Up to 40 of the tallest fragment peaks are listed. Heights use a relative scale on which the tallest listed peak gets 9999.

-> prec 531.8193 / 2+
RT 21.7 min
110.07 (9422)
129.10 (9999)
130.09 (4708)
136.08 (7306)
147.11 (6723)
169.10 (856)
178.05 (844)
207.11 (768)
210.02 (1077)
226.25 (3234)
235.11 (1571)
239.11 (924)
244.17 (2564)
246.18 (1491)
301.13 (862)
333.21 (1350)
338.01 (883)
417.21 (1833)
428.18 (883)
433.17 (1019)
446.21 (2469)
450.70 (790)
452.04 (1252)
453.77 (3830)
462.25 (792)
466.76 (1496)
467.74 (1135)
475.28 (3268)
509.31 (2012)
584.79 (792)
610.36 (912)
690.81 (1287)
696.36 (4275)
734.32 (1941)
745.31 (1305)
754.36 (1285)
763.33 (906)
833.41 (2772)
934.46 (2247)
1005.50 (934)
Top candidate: (+43.01)-IPAKTPPAPK 0.85; or IPAK(+43.01)TPPAPK 0.05
Too few site-determining ions to place the modification firmly.
Modified residues: carbamylation on the N-terminus
Calculated mass: 1061.6233 Da
Precursor error: +0.7 ppm
Intensity explained: 33%
Backbone bonds with an ion: 5 of 9
Neutral mass: 1061.624 Da
Order taken from the database: P2-K4, P6-A8
Fragment assignments, taking the likeliest candidate:
  147.11 y1
  244.17 y2
  509.31 y5
  610.36 y6
  453.77 y9^2
  130.09 y1-NH3
  129.10 a1

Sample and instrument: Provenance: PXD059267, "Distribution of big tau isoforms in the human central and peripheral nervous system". The sample was sourced from Homo sapiens. The sample: material: spinal cord. The peptides come from proteins digested with trypsin. Spectra were acquired by HCD fragmentation; the instrument was Orbitrap Exploris 480.